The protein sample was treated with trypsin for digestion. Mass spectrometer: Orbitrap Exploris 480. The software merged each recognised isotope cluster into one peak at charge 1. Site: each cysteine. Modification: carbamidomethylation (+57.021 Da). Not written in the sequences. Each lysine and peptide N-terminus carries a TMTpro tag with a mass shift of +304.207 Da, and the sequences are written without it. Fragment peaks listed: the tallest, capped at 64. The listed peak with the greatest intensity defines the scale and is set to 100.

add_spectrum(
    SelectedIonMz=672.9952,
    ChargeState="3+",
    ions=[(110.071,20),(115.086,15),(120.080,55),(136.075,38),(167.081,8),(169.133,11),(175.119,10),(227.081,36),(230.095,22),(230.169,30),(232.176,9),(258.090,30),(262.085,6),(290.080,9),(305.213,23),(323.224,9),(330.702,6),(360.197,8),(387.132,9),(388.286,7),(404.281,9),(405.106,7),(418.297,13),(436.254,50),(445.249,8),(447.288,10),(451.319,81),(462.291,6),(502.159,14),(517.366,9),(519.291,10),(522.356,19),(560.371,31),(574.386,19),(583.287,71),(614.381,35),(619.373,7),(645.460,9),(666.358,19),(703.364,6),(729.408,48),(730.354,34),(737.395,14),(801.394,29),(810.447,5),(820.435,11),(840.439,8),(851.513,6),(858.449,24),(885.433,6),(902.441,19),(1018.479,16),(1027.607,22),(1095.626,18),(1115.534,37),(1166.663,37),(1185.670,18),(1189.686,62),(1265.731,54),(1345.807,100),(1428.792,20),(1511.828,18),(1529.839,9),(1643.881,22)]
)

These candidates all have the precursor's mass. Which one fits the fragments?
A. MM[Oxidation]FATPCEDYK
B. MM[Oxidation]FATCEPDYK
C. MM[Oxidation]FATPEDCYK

Option A: MM[Oxidation]FATPCEDYK. Matched ions (b and y): 11 for A, 9 for B and 9 for C.

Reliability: secure, 98%
Labelled peaks:
451.319 → y1 +K
614.381 → y2 +Y
729.408 → y3 +D
858.449 → y4 +E
1018.479 → y5 +C
1115.534 → y6 +P
436.254 → b1 +M
583.287 → b2 +M[Oxidation]
730.354 → b3 +F
801.394 → b4 +A
902.441 → b5 +T
840.439 → y4-18
519.291 → b2-64
666.358 → b3-64
737.395 → b4-64
387.132 → internal-PCE
405.106 → internal-CED
502.159 → internal-PCED
120.080 → immonium F
136.075 → immonium Y
305.213 → whole tag